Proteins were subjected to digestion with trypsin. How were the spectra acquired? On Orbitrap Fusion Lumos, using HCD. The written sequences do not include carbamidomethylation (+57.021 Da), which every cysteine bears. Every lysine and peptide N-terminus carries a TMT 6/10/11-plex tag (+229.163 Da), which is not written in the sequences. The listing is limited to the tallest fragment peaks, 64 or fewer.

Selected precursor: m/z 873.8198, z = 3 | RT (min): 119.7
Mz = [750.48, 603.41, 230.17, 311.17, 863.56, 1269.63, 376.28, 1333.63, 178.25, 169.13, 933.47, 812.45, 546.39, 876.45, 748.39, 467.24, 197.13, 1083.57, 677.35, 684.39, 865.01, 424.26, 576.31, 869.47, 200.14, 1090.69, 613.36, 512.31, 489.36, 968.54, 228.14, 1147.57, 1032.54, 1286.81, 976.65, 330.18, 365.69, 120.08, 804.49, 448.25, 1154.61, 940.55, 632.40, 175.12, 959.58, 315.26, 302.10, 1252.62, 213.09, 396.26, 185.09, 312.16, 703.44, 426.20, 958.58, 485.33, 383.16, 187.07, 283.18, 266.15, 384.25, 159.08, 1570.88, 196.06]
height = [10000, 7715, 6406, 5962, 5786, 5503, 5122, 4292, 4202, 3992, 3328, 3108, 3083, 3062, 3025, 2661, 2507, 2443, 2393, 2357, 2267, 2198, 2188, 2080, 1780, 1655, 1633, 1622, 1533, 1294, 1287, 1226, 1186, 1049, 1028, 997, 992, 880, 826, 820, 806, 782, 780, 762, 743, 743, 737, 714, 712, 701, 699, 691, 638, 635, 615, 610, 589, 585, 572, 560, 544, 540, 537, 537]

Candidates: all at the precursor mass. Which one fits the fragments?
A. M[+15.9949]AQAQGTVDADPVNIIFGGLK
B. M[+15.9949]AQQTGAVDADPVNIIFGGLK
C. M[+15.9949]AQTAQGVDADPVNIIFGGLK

The answer is C. Matching b and y ions: 15 for A, 15 for B and 18 for C.

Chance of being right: 0.99
Labelled peaks:
m/z 750.48: y5
m/z 603.41: y4
m/z 230.17: whole tag
m/z 311.17: internal-PVN
m/z 863.56: y6
m/z 1269.63: b11-CH4SO
m/z 376.28: y1
m/z 1333.63: b11
m/z 169.13: internal-PV-CO
m/z 933.47: b7
m/z 812.45: b6-CH4SO
m/z 546.39: y3
m/z 876.45: b6
m/z 748.39: b5
m/z 197.13: internal-PV
m/z 1083.57: b9-CH4SO
m/z 677.35: b4
m/z 684.39: b5-CH4SO
m/z 424.26: internal-PVNI
m/z 576.31: b3
m/z 869.47: b7-CH4SO
m/z 200.14: internal-NI-CO
m/z 1090.69: y8
m/z 613.36: b4-CH4SO
m/z 512.31: b3-CH4SO
m/z 489.36: y2
m/z 968.54: b8-CH4SO
m/z 228.14: internal-NI
m/z 1147.57: b9
m/z 1032.54: b8
m/z 1286.81: y10
m/z 976.65: y7
m/z 120.08: imm. F
m/z 448.25: b2
m/z 1154.61: b10-CH4SO
m/z 302.10: internal-DAD
m/z 213.09: internal-DP
m/z 185.09: internal-DP-CO
m/z 312.16: internal-DPV
m/z 426.20: internal-DPVN
m/z 187.07: internal-DA
m/z 384.25: b2-CH4SO
m/z 159.08: internal-DA-CO
m/z 1570.88: y13-NH3